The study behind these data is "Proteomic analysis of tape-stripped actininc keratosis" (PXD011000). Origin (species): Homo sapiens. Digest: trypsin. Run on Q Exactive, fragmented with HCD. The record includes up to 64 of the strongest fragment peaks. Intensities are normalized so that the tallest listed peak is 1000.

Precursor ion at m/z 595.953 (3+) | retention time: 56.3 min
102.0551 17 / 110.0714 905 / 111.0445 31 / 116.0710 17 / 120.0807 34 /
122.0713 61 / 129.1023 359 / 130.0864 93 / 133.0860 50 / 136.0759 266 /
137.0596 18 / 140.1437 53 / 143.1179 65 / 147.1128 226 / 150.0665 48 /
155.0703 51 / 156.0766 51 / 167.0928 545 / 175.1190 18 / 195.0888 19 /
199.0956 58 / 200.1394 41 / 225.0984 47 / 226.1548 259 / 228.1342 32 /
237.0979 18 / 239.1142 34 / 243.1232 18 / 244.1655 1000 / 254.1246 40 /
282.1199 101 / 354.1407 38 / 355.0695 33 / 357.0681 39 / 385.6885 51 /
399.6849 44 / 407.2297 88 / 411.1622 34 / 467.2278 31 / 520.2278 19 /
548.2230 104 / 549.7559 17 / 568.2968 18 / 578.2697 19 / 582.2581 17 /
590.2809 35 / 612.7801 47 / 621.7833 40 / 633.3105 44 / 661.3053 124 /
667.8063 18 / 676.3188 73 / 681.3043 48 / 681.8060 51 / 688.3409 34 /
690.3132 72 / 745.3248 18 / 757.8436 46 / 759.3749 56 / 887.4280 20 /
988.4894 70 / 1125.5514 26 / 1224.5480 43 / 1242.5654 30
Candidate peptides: {"H[Carbamidomethyl]SEHIHTQAGSHYPK": "40%", "[Carbamidomethyl]-HSEHIHTQAGSHYPK": "35%", "HSEH[Carbamidomethyl]IHTQAGSHYPK": "10%"}
Positional isomers that this scan does not fully resolve.
Protein: Filaggrin-2 (FLG2, Q5D862)
Species: Homo sapiens
Precursor neutral mass: 1784.837 Da
Peaks accounted for for the first candidate: 102.06 imm. E, 110.07 imm. H, 129.10 y1-H2O, 130.09 y1-NH3, 136.08 imm. Y, 147.11 y1, 167.09 a1, 225.10 internal SH, 226.15 y2-H2O, 239.11 internal HT, 244.17 y2, 254.12 a2, 282.12 b2, 354.14 internal SEH, 399.68 b6++, 407.23 y3, 411.16 b3, 467.23 internal SEHI, 520.23 a4, 548.22 b4, 549.76 b9++, 578.27 b10++, 590.28 p-NH3+++, 612.78 b11-H2O++, 621.78 b11++, 633.31 a5, 661.31 b5, 681.30 b12-H2O++, 681.81 b12-NH3++, 688.34 y6, 690.31 b12++, 759.37 y7, 887.43 y8, 988.49 y9, 1125.55 y10, 1224.55 b11-H2O, 1242.57 b11